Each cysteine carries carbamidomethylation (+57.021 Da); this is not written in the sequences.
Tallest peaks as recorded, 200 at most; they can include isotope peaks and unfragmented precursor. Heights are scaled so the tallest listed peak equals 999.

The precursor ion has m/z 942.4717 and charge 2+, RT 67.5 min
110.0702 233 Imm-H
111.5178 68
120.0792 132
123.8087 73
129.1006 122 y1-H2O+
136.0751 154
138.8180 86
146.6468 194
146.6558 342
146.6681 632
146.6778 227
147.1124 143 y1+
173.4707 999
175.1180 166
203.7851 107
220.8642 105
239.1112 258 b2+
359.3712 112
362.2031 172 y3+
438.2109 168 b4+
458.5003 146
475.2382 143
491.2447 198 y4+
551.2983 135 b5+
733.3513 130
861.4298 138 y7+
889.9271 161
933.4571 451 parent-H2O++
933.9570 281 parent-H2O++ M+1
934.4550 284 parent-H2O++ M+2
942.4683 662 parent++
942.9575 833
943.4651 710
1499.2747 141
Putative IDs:
1) HTQALEELTEQLEQSK: 0.90
Mods: none
Formula: C79H130N22O31
Precursor mass error: +0.9 ppm
Explained intensity: 36%
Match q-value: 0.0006
Measured neutral mass: 1882.929 Da
Residues whose order the peaks leave open: H1-T2, Q3-A4, E6-T9, E10-L12, Q14-S15

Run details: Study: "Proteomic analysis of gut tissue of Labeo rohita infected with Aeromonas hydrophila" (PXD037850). The sample derives from Labeo rohita. Recorded for this sample: material: intestine tissue; treatment: vehicle (PBS injection); time: 48 hours post infection. The enzyme used for digestion was trypsin. Which instrument and fragmentation? Orbitrap Fusion and HCD.